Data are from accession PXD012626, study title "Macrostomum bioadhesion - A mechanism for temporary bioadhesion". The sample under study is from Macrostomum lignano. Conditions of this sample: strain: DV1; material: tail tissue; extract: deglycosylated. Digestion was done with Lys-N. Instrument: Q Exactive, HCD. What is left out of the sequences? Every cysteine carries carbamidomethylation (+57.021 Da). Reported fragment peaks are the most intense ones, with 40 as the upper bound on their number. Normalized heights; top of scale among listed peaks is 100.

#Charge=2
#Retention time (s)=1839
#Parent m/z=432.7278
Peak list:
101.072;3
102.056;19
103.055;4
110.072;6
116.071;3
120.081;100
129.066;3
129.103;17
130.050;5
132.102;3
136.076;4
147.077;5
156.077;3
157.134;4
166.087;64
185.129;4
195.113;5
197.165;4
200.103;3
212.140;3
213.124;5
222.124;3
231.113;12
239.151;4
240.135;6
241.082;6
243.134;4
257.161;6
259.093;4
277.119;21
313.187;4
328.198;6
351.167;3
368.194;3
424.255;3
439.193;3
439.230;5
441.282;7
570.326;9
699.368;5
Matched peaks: 166.087 y1 +F, 257.161 b2 +KQ, 328.198 b3 +A, 441.282 b4 +L, 570.326 b5 +E, 699.368 b6 +E, 277.119 y2-H2O, 239.151 b2-H2O, 240.135 b2-NH3, 424.255 b4-NH3, 212.140 b4-H2O++, 157.134 internal AL-CO, 185.129 internal AL, 200.103 internal QA, 241.082 internal EE-H2O, 243.134 internal LE, 259.093 internal EE, 313.187 internal QAL, 101.072 imm. Q, 102.056 imm. E, 120.081 imm. F
Shortlist:
* KQALEEF - very high, 99%
Theoretical neutral mass: 863.4389 Da; Bond coverage: 5 of 6; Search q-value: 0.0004; Neutral mass: 863.441 Da; Order taken from the database: K1-Q2